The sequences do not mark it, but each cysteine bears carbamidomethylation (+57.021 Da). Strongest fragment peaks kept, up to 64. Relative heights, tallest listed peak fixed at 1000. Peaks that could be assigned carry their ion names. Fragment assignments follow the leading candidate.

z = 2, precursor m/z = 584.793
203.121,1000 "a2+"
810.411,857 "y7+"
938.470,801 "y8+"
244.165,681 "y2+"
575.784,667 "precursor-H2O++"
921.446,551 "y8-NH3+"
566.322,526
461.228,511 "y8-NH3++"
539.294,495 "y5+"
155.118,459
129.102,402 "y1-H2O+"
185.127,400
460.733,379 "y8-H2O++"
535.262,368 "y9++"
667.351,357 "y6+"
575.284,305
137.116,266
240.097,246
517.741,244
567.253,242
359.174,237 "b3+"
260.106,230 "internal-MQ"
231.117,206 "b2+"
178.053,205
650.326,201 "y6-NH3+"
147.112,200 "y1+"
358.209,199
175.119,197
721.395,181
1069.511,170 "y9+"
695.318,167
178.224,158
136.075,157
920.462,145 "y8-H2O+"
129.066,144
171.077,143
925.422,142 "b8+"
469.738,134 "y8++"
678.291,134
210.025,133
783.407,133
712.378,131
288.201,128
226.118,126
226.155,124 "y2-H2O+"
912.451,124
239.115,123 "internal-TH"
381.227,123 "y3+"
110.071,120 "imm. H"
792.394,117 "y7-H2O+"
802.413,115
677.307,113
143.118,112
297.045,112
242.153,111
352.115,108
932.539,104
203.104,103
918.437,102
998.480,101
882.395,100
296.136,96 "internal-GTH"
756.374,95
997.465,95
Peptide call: VMQE[Methyl]QGTHPK
Conf.: strong
Next best: none in contention
Chemical formula: C49H81N15O16S
Source protein: Myosin-9 (MYH9, P35579)
Position in protein: 546-555
Organism: Homo sapiens
Measured neutral mass: 1167.571 Da
Order not shown by the fragments: G6-T7

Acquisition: In terms of species, the sample is from Homo sapiens. The study asks how the stress granule nucleator G3BP1 partitions mRNAs and proteins under arsenite-induced oxidative stress in prostate cancer PC-3 cells. For proteomics, APEX proximity labelling compared heavy SILAC cells expressing APEX-G3BP1 with light SILAC cells expressing empty APEX vector, with or without arsenite. Biotinylated proteins were pulled down with streptavidin and the light and heavy samples were mixed per run. Experimental condition: strain: PC-3; material: cells; extract: streptavidin pull-down of APEX-biotinylated proteins; silac mix: light empty-vector APEX control and heavy APEX-G3BP1. The enzyme used for digestion was trypsin. Spectra were recorded on Orbitrap Fusion Lumos using HCD fragmentation.